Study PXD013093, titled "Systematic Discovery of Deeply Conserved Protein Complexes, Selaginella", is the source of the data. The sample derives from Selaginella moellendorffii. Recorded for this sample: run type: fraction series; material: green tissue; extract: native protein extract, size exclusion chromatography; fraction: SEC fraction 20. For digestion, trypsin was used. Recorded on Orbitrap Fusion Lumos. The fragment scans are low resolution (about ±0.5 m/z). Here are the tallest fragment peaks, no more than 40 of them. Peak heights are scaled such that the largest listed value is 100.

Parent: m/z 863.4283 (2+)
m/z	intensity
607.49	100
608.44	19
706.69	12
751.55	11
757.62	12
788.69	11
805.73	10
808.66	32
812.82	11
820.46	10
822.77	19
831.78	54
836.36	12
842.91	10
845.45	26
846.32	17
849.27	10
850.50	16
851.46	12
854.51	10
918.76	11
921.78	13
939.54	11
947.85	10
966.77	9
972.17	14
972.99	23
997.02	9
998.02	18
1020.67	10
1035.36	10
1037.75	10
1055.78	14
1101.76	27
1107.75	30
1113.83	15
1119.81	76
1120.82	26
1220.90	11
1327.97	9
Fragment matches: y5+ = 607.49 | y5+ iso1 = 608.44 | y6+ = 706.69 | prec-H2O++ = 854.51 | y8+ = 966.77 | b9+ = 1020.67 | b10-H2O+ = 1101.76 | y9+ = 1113.83 | b10+ = 1119.81 | b10+ iso1 = 1120.82 | y11+ = 1327.97
Peptide: TPEATLM(+15.99)M(+15.99)LVPEAYK [probable]
Formula: C76H124N16O25S2 | Theoretical neutral mass: 1724.8365 Da | Error: +3.2 ppm | Share of listed intensity explained: 41% | Bond coverage: 5 of 14 | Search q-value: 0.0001 | Order not shown by the fragments: T1-A4, T5-L6, M8-L9, P11-K15